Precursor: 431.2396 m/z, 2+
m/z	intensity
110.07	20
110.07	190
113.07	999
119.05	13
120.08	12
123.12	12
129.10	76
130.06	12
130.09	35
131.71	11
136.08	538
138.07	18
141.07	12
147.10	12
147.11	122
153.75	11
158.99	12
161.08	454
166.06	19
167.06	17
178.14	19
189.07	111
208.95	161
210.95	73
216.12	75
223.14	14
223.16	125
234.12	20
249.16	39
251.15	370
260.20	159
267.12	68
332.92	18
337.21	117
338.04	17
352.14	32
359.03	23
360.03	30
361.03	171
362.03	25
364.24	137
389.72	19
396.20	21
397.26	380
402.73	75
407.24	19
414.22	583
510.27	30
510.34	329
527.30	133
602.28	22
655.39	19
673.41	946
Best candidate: GMYLHLK
Confidence in the match: almost certain
Other contenders: none
Modified residues: none | Chemical formula: C40H64N10O9S | Error: +7.9 ppm | Cleavages seen: 6 of 6 | Source protein: Cytochrome P450 4X1 (CYP4X1, Q8N118) | Protein positions: 498-504 | Species: Homo sapiens
Peak labels:
imm. H 110.07
y1-H2O+ 129.10
y1-NH3+ 130.09
imm. Y 136.08
y1+ 147.11
a2+ 161.08
b2+ 189.07
LH-CO internal 223.16
LH internal 251.15
y2+ 260.20
y5++ 337.21
b3+ 352.14
LHL internal 364.24
y3+ 397.26
y6++ 402.73
YLH internal 414.22
y4+ 510.34
YLHL internal 527.30
b5+ 602.28
y5+ 673.41

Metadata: The origin of the sample is Homo sapiens. The peptide ions were fragmented by HCD.